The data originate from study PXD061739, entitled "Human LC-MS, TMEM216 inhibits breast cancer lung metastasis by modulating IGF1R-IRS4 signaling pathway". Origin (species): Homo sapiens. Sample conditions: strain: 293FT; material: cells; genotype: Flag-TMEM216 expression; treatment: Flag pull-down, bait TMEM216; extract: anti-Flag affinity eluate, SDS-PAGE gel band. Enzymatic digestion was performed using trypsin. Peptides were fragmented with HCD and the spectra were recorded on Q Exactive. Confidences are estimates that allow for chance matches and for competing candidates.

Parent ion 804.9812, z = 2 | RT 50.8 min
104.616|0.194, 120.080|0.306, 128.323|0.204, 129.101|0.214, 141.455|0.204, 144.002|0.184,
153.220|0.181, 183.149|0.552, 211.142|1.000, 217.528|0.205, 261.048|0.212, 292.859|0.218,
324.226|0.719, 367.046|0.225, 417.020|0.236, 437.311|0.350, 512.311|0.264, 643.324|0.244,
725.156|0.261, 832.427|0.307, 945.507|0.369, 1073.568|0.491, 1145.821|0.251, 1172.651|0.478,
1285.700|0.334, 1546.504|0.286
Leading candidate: LPILVQLVDTLGAEK [90%]
Modified residues: none
Molecular formula: C74H129N17O22
Theoretical neutral mass: 1607.9498 Da
Precursor error: -1.2 ppm
Share of listed intensity explained: 53%
Backbone bonds with an ion: 6 of 14
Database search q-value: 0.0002
Protein match: HEAT repeat-containing protein 1 (HEATR1, Q9H583)
Residues: 1396-1410
Species: Homo sapiens
Order not fixed by the main ion series: L1-P2, V8-K15
Peak assignments: 832.427 [y8], 945.507 [y9], 1073.568 [y10], 1172.651 [y11], 211.142 [b2], 324.226 [b3], 437.311 [b4], 129.101 [y1-H2O], 183.149 [a2]